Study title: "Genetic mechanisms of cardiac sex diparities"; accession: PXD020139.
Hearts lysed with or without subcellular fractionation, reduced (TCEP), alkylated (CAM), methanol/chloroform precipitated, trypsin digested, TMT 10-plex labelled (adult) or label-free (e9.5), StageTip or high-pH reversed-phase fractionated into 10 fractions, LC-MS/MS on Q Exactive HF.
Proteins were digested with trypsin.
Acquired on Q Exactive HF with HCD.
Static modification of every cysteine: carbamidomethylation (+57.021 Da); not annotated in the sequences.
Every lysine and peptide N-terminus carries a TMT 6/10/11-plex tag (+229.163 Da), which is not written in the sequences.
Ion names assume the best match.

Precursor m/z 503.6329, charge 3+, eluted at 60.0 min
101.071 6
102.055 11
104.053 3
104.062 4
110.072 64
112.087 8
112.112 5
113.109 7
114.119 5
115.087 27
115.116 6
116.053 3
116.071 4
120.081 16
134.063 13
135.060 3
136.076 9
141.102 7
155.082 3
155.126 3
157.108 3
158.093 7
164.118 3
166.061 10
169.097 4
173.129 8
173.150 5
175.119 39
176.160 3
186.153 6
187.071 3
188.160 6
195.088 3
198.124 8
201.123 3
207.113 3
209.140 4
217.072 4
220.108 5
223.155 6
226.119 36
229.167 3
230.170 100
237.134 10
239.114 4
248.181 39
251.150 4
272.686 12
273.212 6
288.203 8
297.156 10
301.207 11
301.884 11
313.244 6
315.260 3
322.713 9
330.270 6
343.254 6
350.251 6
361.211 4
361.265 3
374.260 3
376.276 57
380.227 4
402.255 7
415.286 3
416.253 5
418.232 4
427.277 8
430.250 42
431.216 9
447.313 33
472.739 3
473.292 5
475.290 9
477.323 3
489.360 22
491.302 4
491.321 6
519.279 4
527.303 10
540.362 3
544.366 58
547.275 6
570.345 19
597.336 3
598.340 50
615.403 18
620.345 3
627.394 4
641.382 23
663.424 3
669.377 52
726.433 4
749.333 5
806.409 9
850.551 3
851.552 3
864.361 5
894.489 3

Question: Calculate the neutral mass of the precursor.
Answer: By the relation M = (m/z − 1.00728) × 3, M is 1507.877 Da.

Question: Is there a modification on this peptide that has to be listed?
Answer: No, none.

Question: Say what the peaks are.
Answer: 376.276 (y1) | 447.313 (y2) | 544.366 (y3) | 272.686 (y3^2) | 615.403 (y4) | 301.207 (b1) | 430.250 (b2) | 527.303 (b3) | 598.340 (b4) | 669.377 (b5) | 894.489 (b7) | 726.433 (y5-17) | 273.212 (a1) | 402.255 (a2) | 570.345 (a4) | 641.382 (a5) | 297.156 (int(APQ)) | 101.071 (imm Q) | 102.055 (imm E) | 230.170 (whole tag)

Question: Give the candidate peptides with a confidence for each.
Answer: AEPAAPQAPAK (very high, 99%)

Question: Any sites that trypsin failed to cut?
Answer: The peptide contains none.

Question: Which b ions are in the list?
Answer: b1, b2, b3, b4, b5 and b7.